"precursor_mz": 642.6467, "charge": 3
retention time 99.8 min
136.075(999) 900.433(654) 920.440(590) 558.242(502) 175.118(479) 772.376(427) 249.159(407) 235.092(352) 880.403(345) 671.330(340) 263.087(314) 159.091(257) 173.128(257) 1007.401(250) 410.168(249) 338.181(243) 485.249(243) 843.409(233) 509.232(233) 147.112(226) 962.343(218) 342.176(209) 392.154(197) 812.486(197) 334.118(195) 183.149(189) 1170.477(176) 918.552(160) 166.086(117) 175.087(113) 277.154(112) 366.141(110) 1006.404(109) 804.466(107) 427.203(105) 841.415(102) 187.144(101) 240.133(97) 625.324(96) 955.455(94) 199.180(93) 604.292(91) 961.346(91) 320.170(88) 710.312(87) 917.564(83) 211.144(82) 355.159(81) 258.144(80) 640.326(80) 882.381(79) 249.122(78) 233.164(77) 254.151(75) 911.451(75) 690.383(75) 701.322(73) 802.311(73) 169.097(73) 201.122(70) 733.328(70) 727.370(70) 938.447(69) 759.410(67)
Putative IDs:
#1 SIHFLENNAGATLMHDR | 0.99
Mods: none | Chemical formula: C82H128N26O26S | Calculated mass: 1924.9214 Da | Intensity explained: 32% | Bond coverage: 13 of 16 | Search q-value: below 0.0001 | Protein match: Ubiquinone biosynthesis monooxygenase COQ6, mitochondrial (COQ6, P53318) | Location: 91-107 | Organism: Saccharomyces cerevisiae | Residues the ladder does not order: S1-I2, L5-E6, H15-D16
Assigned peaks: 900.433 (y8) | 558.242 (y4) | 175.118 (y1) | 772.376 (y6) | 671.330 (y5) | 173.128 (a2) | 338.181 (b3) | 485.249 (b4) | 843.409 (y7) | 427.203 (y3) | 841.415 (b7) | 955.455 (b8) | 320.170 (b3-H2O) | 201.122 (b2) | 727.370 (b6)

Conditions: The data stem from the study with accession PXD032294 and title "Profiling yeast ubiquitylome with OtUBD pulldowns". The sample under study is from Saccharomyces cerevisiae. Yeast grown in YPD to mid-log phase and lysed by cryogrinding with NEM. Lysate was native or urea-denatured, then pulled down with OtUBD or control resin and eluted with glycine pH 2.5. Proteins were MMTS-alkylated, trypsin-digested and analysed by LC-MS/MS on a Q Exactive. Sample details: material: whole cell lysate, affinity pulldown eluate; medium: YPD; time: mid-exponential phase. enzyme=trypsin. Acquisition was done on Q Exactive.